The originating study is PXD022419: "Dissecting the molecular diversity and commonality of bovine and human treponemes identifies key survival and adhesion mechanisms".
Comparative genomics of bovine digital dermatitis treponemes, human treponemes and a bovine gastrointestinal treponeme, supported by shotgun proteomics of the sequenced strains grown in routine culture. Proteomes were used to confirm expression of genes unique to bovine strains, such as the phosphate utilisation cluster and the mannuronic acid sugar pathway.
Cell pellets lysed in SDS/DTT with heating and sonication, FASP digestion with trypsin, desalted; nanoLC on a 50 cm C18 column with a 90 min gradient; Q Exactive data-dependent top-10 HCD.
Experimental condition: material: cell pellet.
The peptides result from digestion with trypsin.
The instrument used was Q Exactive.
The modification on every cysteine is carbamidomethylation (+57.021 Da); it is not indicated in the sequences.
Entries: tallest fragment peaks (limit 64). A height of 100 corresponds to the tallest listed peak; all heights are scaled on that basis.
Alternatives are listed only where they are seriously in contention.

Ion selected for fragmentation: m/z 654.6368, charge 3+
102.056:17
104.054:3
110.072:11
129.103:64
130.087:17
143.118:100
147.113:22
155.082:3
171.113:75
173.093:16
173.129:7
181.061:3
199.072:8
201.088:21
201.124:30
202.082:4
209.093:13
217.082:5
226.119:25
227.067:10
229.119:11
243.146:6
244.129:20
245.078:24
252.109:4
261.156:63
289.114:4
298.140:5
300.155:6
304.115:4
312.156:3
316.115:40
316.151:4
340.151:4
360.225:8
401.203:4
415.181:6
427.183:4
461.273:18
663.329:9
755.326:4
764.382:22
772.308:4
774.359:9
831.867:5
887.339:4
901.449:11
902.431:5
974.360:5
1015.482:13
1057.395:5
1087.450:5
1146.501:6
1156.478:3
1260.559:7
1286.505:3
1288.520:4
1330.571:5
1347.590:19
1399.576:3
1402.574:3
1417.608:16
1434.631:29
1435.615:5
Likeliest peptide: VAEDLSSNMNHTSDTVNK
Certainty: very strong, 99%
Competing matches: none found
Mods: none
Chemical formula: C78H128N24O33S
Error: +4.6 ppm
Bonds covered: 14 of 17
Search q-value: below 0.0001
Ion assignments: E immonium = 102.056, M immonium = 104.054, H immonium = 110.072, y1-H2O = 129.103, y1-NH3 = 130.087, a2 = 143.118, y1 = 147.113, b2 = 171.113, internal AE-CO = 173.093, internal LS-CO = 173.129, internal DT-H2O = 199.072, internal AE = 201.088, internal LS = 201.124, internal SN = 202.082, internal DT = 217.082, internal ED-H2O = 227.067, internal DL = 229.119, y2-H2O = 243.146, y2-NH3 = 244.129, internal ED = 245.078, internal NH = 252.109, y2 = 261.156, internal SSN = 289.114, internal DLS-H2O = 298.140, b3 = 300.155, internal TSD = 304.115, internal AED = 316.115, internal DLS = 316.151, y3 = 360.225, b4 = 415.181, y4 = 461.273, y6 = 663.329, y7 = 764.382, y14++ = 774.359, y15++ = 831.867, y8 = 901.449, y9 = 1015.482, y11 = 1260.559, y12-NH3 = 1330.571, y12 = 1347.590, y13-NH3 = 1417.608, y13 = 1434.631